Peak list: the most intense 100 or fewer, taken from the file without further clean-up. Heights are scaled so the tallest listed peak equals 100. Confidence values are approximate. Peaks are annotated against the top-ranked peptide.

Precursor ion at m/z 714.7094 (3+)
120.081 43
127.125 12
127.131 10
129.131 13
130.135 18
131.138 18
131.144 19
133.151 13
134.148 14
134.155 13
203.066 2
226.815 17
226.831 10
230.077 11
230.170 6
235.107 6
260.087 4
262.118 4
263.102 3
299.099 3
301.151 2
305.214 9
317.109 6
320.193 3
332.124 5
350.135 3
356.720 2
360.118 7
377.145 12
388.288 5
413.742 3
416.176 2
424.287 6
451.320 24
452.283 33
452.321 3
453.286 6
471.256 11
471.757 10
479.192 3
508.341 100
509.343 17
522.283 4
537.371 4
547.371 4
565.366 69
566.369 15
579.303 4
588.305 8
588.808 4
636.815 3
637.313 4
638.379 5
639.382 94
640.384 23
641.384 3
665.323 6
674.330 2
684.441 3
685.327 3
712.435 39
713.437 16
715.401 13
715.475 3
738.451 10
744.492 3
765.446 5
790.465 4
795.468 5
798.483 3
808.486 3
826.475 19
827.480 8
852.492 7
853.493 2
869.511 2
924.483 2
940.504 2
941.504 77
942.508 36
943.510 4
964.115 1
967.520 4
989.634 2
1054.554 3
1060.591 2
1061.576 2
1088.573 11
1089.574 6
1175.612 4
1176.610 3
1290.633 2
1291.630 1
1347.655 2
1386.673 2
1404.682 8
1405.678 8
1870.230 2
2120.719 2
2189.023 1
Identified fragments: 451.320: y1 +K(tmtpro); 508.341: y2 +G; 639.382: y3 +M; 320.193: y3++; 738.451: y4 +V; 795.468: y5 +G; 852.492: y6 +G; 967.520: y7 +D; 1054.554: y8 +S; 452.283: b1 +(tmtpro)-F; 565.366: b2 +I; 712.435: b3 +F; 826.475: b4 +N; 941.504: b5 +D; 1088.573: b6 +F; 1175.612: b7 +S; 1290.633: b8 +D; 1347.655: b9 +G; 1404.682: b10 +G; 924.483: b5-NH3; 1386.673: b10-H2O; 424.287: a1; 537.371: a2; 684.441: a3; 798.483: a4; 203.066: int(SD); 230.077: int(ND); 235.107: int(FS); 260.087: int(SDG); 262.118: int(FN); 263.102: int(DF); 317.109: int(SDGG); 332.124: int(DFS-H2O); 350.135: int(DFS); 377.145: int(FND); 120.081: immonium F; 305.214: intact tag; 127.125: reporter; 127.131: reporter; 129.131: reporter; 130.135: reporter; 131.138: reporter; 131.144: reporter; 133.151: reporter; 134.148: reporter; 134.155: reporter; 452.321: y1 isotope; 453.286: b1 isotope; 509.343: y2 isotope; 566.369: b2 isotope; 640.384: y3 isotope; 641.384: y3 2nd isotope; 713.437: b3 isotope; 827.480: b4 isotope; 853.493: y6 isotope; 942.508: b5 isotope; 943.510: b5 2nd isotope; 1089.574: b6 isotope; 1176.610: b7 isotope; 1291.630: b8 isotope; 1405.678: b10 isotope
Call: (tmtpro)-FIFNDFSDGGVMGK(tmtpro)
Conf.: 0.99
PTMs: a TMTpro tag on the N-terminus and a TMTpro tag on K14
Elemental formula: C86[13C]14H150N18[15N]4O27S
Calculated monoisotopic mass: 2141.1113 Da
Intensity explained: 84%
Organism: Bdellovibrio bacteriovorus
Measured neutral mass: 2141.106 Da
Stretches of unproven order: none

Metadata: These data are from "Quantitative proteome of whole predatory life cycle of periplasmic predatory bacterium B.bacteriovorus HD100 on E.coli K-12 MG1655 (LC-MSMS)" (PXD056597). The sample derives from Bdellovibrio bacteriovorus HD100. Protease for the digest: trypsin. Mass spectrometer: Orbitrap Fusion Lumos.